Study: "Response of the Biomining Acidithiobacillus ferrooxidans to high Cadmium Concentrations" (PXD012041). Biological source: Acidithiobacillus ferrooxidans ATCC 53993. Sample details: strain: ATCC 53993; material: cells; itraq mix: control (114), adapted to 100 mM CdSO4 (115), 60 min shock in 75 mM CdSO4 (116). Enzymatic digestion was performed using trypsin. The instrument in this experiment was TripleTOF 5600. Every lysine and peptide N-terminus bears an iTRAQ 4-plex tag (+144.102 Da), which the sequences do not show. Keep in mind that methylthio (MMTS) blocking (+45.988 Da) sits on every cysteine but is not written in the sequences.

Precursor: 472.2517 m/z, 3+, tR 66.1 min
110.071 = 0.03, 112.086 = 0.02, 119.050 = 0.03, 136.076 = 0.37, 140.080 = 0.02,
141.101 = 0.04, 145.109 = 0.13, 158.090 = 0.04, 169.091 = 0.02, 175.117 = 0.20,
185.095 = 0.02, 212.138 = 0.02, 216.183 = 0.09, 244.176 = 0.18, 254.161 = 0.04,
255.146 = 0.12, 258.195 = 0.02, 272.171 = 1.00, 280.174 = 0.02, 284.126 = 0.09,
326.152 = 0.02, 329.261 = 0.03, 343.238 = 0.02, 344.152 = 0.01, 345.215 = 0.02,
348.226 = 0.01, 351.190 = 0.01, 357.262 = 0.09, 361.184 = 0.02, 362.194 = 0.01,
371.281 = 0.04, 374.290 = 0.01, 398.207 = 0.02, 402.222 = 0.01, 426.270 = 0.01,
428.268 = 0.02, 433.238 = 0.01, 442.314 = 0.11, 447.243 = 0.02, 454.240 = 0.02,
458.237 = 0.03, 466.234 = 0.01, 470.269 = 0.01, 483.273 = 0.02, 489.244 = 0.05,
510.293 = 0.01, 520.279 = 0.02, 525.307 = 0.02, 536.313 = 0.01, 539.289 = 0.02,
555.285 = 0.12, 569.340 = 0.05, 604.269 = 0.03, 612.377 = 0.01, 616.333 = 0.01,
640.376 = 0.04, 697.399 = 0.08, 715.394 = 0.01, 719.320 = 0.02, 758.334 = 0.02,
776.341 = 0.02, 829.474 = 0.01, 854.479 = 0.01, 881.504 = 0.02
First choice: VIDPAGYPADPR
Conf.: near certain, 99%
Modifications: only the fixed ones; Molecular formula: C61[13C]3H99N16[15N]O19; Monoisotopic mass: 1413.7374 Da; Taxon: Acidithiobacillus ferrooxidans; Order taken from the database: D3-P4, A9-D10
Marked peaks:
mz,ion
272.171,y2
136.076,imm Y
175.117,y1
244.176,b1
145.109,whole tag
255.146,y2-NH3
555.285,y5
216.183,a1
357.262,b2
697.399,b6
569.340,b4
158.090,y1-NH3
640.376,b5
254.161,y2-H2O
329.261,a2
458.237,y4
112.086,imm R-NH3
185.095,y3-H2O++
758.334,y7-NH3